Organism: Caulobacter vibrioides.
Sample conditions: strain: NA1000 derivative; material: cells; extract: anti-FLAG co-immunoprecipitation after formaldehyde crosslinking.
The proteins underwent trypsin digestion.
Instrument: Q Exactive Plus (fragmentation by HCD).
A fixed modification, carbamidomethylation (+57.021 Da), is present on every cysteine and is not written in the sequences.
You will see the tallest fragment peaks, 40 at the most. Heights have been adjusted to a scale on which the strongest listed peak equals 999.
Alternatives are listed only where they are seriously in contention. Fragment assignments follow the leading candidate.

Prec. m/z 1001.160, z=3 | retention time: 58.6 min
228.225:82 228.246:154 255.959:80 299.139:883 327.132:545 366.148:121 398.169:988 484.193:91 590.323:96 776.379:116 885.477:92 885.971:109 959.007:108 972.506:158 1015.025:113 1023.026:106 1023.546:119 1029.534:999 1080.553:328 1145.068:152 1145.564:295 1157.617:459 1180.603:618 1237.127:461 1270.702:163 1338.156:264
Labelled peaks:
a2+ 299.139
b2+ 327.132
int YAM 366.148
b3+ 398.169
y5+ 590.323
y7+ 776.379
y17++ 885.477
y18++ 959.007
y9+ 972.506
y19++ 1023.026
y10+ 1029.534
y20++ 1080.553
y21++ 1145.068
y21++ 13C 1145.564
y11+ 1157.617
y22++ 1180.603
y23++ 1237.127
y12+ 1270.702
y25++ 1338.156
Ranking:
1) YYAMLAEDQFGEAEILKGPVGETNSLR (prob. 0.99)
Source protein: Bifunctional protein PutA (putA, A0A0H3C5Q1); Protein's organism: Caulobacter vibrioides; Observed mass: 3000.458 Da; Residues the ladder does not order: G11-I15, P19-V20, G21-E22, T23-R27